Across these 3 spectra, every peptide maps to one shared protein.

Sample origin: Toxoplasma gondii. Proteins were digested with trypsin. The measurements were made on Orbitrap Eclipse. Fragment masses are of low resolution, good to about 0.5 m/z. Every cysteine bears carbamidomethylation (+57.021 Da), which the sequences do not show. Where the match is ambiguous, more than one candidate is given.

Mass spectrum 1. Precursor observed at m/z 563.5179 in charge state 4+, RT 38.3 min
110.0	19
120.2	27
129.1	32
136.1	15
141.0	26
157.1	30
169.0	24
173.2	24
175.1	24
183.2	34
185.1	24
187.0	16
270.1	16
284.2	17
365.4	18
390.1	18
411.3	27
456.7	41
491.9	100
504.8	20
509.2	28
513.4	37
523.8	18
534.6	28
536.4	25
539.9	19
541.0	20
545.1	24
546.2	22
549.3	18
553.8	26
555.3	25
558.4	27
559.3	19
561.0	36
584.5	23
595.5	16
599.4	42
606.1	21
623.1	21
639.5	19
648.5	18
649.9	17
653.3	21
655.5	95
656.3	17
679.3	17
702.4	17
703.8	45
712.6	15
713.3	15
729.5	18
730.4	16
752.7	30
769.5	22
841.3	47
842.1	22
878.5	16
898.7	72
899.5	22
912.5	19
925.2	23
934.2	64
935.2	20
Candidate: LSSPADGSLQQHDADNGFHVR 99%
Ion assignments: 110.0 Imm-H, 120.2 Imm-F, 173.2 a2+, 175.1 y1+, 183.2 b2-H2O+, 411.3 y3+, 513.4 y13+++, 558.4 y4+, 561.0 y15+++, 584.5 y10++, 599.4 y16+++, 648.5 y11++, 655.5 y18+++, 712.6 y12++, 729.5 y6+, 841.3 y15++, 898.7 y16++, 934.2 y17++

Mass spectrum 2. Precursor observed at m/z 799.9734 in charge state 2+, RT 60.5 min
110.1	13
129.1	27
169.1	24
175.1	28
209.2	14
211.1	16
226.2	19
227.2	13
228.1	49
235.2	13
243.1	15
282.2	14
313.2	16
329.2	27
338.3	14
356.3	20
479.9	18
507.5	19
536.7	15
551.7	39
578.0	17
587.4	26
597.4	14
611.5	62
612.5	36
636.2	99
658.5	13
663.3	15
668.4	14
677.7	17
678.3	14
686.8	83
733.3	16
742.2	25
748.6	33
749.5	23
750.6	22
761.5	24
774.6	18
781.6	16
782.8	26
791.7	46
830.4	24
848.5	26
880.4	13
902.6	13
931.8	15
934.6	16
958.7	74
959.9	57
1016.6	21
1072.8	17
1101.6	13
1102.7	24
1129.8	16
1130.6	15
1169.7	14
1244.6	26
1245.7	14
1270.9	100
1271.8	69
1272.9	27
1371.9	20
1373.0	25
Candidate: VQTPTNPLHPLLIR 99%
Ion assignments: 110.1 Imm-H, 175.1 y1+, 211.1 b2-NH3+, 228.1 b2+, 329.2 b3+, 479.9 y8++, 587.4 y10++, 611.5 y5+, 636.2 y11++, 686.8 y12++, 748.6 y6+, 958.7 y8+, 959.9 y8+ iso1, 1072.8 y9+, 1270.9 y11+, 1271.8 y11+ iso1, 1371.9 y12+

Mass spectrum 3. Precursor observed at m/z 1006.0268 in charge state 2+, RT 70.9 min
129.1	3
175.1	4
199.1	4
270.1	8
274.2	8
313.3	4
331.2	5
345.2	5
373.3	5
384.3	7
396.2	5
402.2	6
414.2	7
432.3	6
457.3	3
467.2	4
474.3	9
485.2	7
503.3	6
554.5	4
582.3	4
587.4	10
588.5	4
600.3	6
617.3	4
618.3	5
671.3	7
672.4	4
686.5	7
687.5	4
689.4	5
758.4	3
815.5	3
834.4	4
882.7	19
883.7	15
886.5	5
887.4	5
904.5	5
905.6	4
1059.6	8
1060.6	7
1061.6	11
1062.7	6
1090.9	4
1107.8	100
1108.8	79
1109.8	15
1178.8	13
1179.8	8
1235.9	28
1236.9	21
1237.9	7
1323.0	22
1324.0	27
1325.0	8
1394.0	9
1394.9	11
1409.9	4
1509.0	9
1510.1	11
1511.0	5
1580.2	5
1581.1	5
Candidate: DTAGSADASGAPQPVVLTVVR 99%
Ion assignments: 175.1 y1+, 199.1 b2-H2O+, 270.1 b3-H2O+, 274.2 y2+, 345.2 b4+, 373.3 y3+, 414.2 b5-H2O+, 432.3 b5+, 457.3 y4-NH3+, 474.3 y4+, 485.2 b6-H2O+, 503.3 b6+, 554.5 y10++, 587.4 y5+, 588.5 y5+ iso1, 600.3 b7-H2O+, 618.3 b7+, 671.3 b8-H2O+, 686.5 y6+, 689.4 b8+, 758.4 b9-H2O+, 815.5 b10-H2O+, 882.7 y8+, 886.5 b11-H2O+, 904.5 b11+, 1107.8 y10+, 1108.8 y10+ iso1, 1178.8 y11+, 1179.8 y11+ iso1, 1235.9 y12+, 1236.9 y12+ iso1, 1323.0 y13+, 1394.0 y14+, 1509.0 y15+

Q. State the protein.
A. Uncharacterized protein (TGME49_232560, S8GK29).